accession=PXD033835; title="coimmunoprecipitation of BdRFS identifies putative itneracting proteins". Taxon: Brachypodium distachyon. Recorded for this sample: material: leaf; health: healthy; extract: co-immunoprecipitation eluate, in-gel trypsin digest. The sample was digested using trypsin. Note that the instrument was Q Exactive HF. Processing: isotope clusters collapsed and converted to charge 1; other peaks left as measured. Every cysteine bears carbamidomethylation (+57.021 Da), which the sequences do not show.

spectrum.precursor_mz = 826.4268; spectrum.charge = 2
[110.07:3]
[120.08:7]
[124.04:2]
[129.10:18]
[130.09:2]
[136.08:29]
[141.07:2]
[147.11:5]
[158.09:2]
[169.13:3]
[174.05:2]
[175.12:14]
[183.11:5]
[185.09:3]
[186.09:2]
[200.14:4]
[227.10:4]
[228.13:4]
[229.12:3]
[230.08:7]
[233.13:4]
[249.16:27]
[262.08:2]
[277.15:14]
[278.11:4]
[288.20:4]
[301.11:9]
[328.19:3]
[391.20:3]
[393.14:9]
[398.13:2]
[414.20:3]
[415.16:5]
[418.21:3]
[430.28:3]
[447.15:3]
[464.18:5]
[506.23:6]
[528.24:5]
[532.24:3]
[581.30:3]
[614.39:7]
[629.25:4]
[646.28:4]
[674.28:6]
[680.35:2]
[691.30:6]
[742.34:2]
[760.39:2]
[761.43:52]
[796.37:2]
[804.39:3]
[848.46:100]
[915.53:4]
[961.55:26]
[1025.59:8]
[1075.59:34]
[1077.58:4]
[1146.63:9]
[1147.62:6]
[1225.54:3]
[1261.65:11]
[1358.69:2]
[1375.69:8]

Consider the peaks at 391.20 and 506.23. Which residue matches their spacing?
gap=115.03; residue=aspartate (D); residue mass=115.03

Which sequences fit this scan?
IYNDANISPSFAALR
Conf.: 0.99

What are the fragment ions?
y1 at 175.12, y2 at 288.20, y4 at 430.28, y7 at 761.43, y8 at 848.46, y9 at 961.55, y10 at 1075.59, y11 at 1146.63, y12 at 1261.65, y13 at 1375.69, b2 at 277.15, b3 at 391.20, b4 at 506.23, b6 at 691.30, b7 at 804.39, y1-NH3 at 158.09, y13-NH3 at 1358.69, b6-NH3 at 674.28, a2 at 249.16, int. SP at 185.09, int. AN at 186.09, int. NI-CO at 200.14, int. NI at 228.13, int. ND at 230.08, int. YN at 278.11, int. NDA at 301.11, int. YND at 393.14, int. DANI at 414.20, int. NDAN at 415.16, int. YNDA at 464.18, imm F at 120.08, imm Y at 136.08

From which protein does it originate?
Peroxidase (LOC100846185, I1GYF3), residues 201 to 215.

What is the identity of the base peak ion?
What appears at m/z 848.46 is y8, namely the last 8 residues (SPSFAALR), charge 1+.